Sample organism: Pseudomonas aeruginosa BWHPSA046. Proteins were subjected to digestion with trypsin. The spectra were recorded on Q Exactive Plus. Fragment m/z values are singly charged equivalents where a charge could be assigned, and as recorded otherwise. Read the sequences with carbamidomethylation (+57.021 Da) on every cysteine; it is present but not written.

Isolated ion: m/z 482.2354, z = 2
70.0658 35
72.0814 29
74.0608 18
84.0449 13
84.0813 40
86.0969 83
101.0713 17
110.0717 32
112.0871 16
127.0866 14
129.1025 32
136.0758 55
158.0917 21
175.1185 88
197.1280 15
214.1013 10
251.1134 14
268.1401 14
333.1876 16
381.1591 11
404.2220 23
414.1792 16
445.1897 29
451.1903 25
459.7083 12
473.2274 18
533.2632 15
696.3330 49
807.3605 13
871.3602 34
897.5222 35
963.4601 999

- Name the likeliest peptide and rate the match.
  [-17.0265]-QRYEASAR
Confidence: near certain

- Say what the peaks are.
  175.1185 y1+; 333.1876 y3+; 404.2220 y4+; 533.2632 y5+; 696.3330 y6+; 268.1401 b2+; 158.0917 y1-NH3+; 251.1134 b2-NH3+; 414.1792 b3-NH3+; 84.0449 a1+; 473.2274 precursor-H2O++; 963.4601 precursor+; 101.0713 Imm-Q; 112.0871 Imm-R-NH3; 136.0758 Imm-Y

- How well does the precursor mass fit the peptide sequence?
  Calculated m/z: 482.2358; error: -0.8 ppm.